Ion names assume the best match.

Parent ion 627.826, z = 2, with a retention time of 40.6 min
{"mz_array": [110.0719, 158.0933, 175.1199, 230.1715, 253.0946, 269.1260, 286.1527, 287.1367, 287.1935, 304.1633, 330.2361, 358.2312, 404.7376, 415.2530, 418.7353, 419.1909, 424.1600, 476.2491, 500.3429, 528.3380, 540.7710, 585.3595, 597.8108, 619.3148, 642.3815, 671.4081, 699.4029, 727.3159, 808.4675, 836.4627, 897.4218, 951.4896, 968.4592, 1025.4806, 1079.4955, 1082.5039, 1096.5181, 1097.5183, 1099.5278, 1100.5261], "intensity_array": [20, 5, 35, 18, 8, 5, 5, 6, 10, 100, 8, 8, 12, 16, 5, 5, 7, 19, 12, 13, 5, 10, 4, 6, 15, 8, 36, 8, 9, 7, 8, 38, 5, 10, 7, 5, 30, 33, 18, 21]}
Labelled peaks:
| m/z | ion |
|---|---|
| 175.1199 | y1 |
| 304.1633 | y2 |
| 419.1909 | y3 |
| 727.3159 | y7 |
| 897.4218 | y9 |
| 968.4592 | y10 |
| 287.1935 | b1 |
| 358.2312 | b2 |
| 415.2530 | b3 |
| 528.3380 | b4 |
| 585.3595 | b5 |
| 642.3815 | b6 |
| 699.4029 | b7 |
| 836.4627 | b8 |
| 418.7353 | b8^2 |
| 951.4896 | b9 |
| 476.2491 | b9^2 |
| 540.7710 | b10^2 |
| 158.0933 | y1-NH3 |
| 286.1527 | y2-H2O |
| 287.1367 | y2-NH3 |
| 330.2361 | a2 |
| 500.3429 | a4 |
| 671.4081 | a7 |
| 808.4675 | a8 |
| 619.3148 | precursor-NH3^2 |
| 253.0946 | int HD |
| 110.0719 | H immonium |
| 230.1715 | cleaved tag |
Best match: (tmt)-GAGLGGGHDER (prob. 0.99)
PTMs: a TMT 6/10/11-plex tag on the N-terminus
Molecular formula: C48[13C]4H84N17[15N]O18
Bonds covered: 10 of 10
From protein: ATP-dependent zinc metalloprotease FtsH (ftsH, B8FZD0)
Location: 266-276
Observed mass: 1253.637 Da
Order not fixed by the main ion series: none

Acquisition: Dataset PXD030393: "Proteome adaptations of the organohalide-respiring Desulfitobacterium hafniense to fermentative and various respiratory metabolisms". Species of origin: Desulfitobacterium hafniense DCB-2. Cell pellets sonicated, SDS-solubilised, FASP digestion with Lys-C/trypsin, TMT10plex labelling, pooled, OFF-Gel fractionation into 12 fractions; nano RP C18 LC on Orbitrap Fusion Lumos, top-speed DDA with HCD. The sample: strain: DCB-2; material: cells; extract: OFF-Gel peptide fraction; fraction: 05. Protease for the digest: trypsin. Tandem mass spectra were obtained on Orbitrap Fusion Lumos by means of HCD fragmentation.